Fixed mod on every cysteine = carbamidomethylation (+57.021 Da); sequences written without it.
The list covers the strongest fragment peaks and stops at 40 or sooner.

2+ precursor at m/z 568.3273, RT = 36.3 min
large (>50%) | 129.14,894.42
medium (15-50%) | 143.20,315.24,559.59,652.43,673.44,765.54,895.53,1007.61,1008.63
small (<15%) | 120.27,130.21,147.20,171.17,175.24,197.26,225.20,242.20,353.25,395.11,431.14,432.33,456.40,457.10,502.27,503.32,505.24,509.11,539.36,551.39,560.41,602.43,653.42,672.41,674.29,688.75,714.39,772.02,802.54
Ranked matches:
1. KLEITGVGYR | 0.99
Precursor error: +0.3 ppm
Intensity explained: 52%
Bond coverage: 6 of 9
From protein: Large ribosomal subunit protein uL6 (rplF, A9W4S5)
Residues: 86-95
Species: Methylorubrum extorquens
Observed mass: 1134.640 Da
Fragment assignments: 175.24 y1, 225.20 b2-NH3, 242.20 b2, 353.25 b3-H2O, 456.40 a4, 551.39 y5, 559.59 prec-H2O²⁺, 652.43 y6, 653.42 y6+i, 765.54 y7, 894.42 y8, 895.53 y8+i, 1007.61 y9, 1008.63 y9+i

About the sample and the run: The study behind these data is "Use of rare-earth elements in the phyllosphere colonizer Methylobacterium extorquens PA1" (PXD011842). Species of origin: Methylorubrum extorquens PA1. Proteins were subjected to digestion with trypsin. Instrument: Orbitrap Fusion, HCD. MS2 resolution: low (0.5 m/z tolerance).